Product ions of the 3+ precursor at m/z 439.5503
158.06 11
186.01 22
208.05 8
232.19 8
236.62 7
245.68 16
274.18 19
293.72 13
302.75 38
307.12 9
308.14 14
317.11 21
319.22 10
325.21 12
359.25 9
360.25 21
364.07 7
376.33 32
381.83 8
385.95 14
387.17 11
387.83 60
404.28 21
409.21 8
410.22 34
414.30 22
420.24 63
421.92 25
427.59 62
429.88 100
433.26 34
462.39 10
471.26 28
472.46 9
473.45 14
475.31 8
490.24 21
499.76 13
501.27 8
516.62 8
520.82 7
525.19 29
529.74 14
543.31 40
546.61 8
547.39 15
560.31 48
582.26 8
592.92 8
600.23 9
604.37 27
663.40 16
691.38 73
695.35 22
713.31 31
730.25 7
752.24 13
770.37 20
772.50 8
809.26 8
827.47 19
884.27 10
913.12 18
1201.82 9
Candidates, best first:
1. GGGSGGGLGLGGGGGSGR (0.99)
Chemical formula: C50H85N21O21
Theoretical neutral mass: 1315.6229 Da
Mass error: +4.7 ppm
Bonds covered: 11 of 17
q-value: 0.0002
From protein: Spider silk-constituting element SpiCE-NMi1 (SpiCE-NMi1, A0A8X6WI55)
Organism: Trichonephila clavipes
Annotated peaks: y10 2+ at 387.83, b8 or b16 2+ at 543.31, y8 2+ at 302.75, y5 at 433.26, y4 at 376.33, b10 at 713.31, b8-H2O at 525.19, b14 2+ at 471.26, y8 at 604.37, b10-H2O at 695.35, b12 2+ at 414.30, y6 at 490.24, b11 at 770.37, y7 2+ at 274.18, b12 at 827.47, y6 2+ at 245.68, y7 at 547.39, y14 2+ at 529.74, b11 2+ at 385.95, b15 2+ at 499.76, y1-NH3 at 158.06, y3 at 319.22, b14-H2O 2+ at 462.39, b13 at 884.27, b9 at 600.23, y9 2+ or y4-NH3 at 359.25, y16-H2O 2+ at 592.92, y2 at 232.19, b9-H2O at 582.26, y13 2+ at 501.27, y14-H2O 2+ at 520.82

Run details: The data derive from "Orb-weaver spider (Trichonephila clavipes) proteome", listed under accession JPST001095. The sample comes from Trichonephila clavipes. Experimental condition: material: dragline silk. Protease: trypsin. The measurements were made on LTQ Orbitrap. MS2 resolution: low (0.5 m/z tolerance).